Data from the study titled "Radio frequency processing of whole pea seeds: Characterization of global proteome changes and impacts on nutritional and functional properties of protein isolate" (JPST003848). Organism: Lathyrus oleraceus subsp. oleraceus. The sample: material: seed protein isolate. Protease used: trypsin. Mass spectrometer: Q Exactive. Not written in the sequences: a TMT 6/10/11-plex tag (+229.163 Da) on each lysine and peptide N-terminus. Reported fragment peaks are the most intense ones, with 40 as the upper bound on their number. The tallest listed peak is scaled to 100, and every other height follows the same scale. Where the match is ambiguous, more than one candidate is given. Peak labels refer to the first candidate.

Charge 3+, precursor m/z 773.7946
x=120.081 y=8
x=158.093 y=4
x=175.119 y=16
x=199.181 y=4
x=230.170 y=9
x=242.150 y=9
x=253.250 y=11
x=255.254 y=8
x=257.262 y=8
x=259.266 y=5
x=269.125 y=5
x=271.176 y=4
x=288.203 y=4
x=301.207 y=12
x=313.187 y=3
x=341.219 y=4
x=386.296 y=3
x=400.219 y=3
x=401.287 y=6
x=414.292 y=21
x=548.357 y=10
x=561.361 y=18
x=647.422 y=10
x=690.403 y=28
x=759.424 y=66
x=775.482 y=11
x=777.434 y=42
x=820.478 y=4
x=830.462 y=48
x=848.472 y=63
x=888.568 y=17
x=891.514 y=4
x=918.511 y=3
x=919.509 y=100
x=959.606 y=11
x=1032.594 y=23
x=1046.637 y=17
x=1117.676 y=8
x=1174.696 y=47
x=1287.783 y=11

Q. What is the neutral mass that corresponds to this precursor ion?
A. Computed: 2318.362 Da. Method: (m/z − 1.00728) × 3.

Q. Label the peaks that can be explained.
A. 919.509 b7, 759.424 b5-H2O, 848.472 b6, 830.462 b6-H2O, 1174.696 y11, 777.434 b5, 690.403 b4, 1032.594 b8, 414.292 b2, 561.361 b3, 1046.637 y9, 888.568 y7, 175.119 y1, 301.207 b1, 959.606 y8, 775.482 y6, 1287.783 y12, 548.357 y4, 647.422 y5, 230.170 whole tag, 242.150 int. LQ, 1117.676 y10, 120.081 imm F, 401.287 y3, 158.093 y1-NH3, 820.478 a6, 271.176 y2-NH3, 891.514 a7, 341.219 int. LQV, 288.203 y2, 400.219 int. SALQ, 386.296 a2, 313.187 int. ALQ

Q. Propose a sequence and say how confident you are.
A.
- AIFESAALIGASALQVFLLR (confidence 0.99)